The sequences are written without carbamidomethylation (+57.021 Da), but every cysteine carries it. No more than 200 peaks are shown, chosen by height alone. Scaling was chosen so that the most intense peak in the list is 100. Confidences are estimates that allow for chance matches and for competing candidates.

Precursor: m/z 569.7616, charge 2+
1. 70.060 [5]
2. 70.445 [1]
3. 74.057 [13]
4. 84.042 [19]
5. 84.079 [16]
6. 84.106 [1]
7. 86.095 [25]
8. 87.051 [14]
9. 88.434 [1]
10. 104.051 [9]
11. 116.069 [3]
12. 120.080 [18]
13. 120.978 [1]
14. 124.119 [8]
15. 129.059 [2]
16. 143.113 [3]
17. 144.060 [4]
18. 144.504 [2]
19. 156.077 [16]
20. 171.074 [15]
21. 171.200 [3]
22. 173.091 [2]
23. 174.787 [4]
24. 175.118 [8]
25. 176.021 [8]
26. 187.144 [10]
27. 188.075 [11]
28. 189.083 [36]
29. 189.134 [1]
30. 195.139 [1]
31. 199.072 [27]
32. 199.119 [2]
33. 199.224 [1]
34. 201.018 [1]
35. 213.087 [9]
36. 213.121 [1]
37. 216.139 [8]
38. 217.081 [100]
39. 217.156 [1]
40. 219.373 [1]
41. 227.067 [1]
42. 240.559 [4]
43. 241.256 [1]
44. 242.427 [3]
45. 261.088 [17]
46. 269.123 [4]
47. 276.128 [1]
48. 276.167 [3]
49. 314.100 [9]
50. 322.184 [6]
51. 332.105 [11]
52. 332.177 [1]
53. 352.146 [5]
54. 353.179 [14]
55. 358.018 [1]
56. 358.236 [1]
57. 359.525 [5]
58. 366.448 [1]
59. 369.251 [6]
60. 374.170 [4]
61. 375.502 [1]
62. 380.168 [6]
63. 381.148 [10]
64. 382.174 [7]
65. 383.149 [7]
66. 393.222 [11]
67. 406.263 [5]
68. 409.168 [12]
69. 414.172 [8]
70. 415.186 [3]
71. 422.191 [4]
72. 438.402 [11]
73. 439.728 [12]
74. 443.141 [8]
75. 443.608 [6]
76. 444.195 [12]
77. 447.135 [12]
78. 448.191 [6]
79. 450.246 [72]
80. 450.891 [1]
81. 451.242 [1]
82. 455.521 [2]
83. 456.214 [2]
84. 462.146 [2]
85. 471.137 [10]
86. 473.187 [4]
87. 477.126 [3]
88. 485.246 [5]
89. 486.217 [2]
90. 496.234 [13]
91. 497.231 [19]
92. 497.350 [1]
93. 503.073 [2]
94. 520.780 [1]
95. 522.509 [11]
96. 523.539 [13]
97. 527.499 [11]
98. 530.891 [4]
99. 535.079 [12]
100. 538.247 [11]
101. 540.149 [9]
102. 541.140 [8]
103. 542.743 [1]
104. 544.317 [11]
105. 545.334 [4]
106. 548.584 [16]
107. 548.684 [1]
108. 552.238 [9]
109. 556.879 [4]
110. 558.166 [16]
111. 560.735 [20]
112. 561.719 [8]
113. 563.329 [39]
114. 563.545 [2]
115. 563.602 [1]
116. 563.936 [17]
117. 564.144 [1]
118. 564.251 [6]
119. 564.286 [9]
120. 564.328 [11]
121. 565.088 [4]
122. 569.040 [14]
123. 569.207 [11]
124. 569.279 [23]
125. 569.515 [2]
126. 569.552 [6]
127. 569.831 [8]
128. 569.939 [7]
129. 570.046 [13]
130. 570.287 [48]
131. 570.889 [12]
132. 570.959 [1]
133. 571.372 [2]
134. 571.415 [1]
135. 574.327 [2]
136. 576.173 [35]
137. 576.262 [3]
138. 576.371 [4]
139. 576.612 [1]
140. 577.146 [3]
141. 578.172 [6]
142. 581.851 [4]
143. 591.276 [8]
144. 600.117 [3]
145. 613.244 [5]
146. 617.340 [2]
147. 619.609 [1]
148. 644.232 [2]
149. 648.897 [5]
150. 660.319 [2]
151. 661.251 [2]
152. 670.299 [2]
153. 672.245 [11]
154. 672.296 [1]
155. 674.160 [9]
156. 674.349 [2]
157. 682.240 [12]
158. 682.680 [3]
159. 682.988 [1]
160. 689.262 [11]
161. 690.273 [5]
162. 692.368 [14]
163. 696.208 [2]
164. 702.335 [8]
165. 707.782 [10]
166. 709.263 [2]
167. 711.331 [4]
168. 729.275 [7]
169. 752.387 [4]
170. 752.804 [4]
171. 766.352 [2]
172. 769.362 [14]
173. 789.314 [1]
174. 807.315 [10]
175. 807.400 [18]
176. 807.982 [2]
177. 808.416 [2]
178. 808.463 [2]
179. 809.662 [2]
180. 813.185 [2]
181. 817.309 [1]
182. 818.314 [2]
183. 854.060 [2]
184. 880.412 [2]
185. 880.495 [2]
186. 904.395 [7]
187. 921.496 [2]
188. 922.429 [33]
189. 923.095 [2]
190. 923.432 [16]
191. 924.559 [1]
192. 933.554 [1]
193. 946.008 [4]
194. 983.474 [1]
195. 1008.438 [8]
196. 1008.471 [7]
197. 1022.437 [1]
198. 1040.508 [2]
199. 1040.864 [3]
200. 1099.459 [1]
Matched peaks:
| m/z | ion |
|---|---|
| 175.118 | y1 |
| 322.184 | y2 |
| 393.222 | y3 |
| 450.246 | y4 |
| 563.329 | y5 |
| 692.368 | y6 |
| 807.400 | y7 |
| 922.429 | y8 |
| 217.081 | b2 |
| 332.105 | b3 |
| 447.135 | b4 |
| 576.173 | b5 |
| 689.262 | b6 |
| 817.309 | b8 |
| 674.349 | y6-H2O |
| 199.072 | b2-H2O |
| 314.100 | b3-H2O |
| 558.166 | b5-H2O |
| 189.083 | a2 |
| 473.187 | int(DDEI) |
| 86.095 | imm. L/I |
| 120.080 | imm. F |
| 923.432 | y8 M+1 |
Peptide: DTDDEIGAFR
P(correct): 90%
Other candidates: none
Modified residues: none; Calculated mass: 1137.4938 Da; Backbone bonds with an ion: 8 of 9; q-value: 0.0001; From protein: Uncharacterized protein (HFX_2086, I3R6B7); Stretches of unproven order: D1-T2

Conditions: Species sampled: Haloferax mediterranei ATCC 33500. Sample conditions: strain: R-4 (ATCC 33500); material: membrane fraction (detergent micelles); genotype: wild type; treatment: anaerobic with 50 mM nitrate (denitrifying); time: 6 days anaerobic incubation; medium: 20% salt water with 0.5% yeast extract; extract: Triton X-100 solubilised membrane proteins; method: reversed-phase peptide LC, positive ESI QTOF, Auto MS/MS. The protease used was trypsin. How were the ions fragmented? By CID.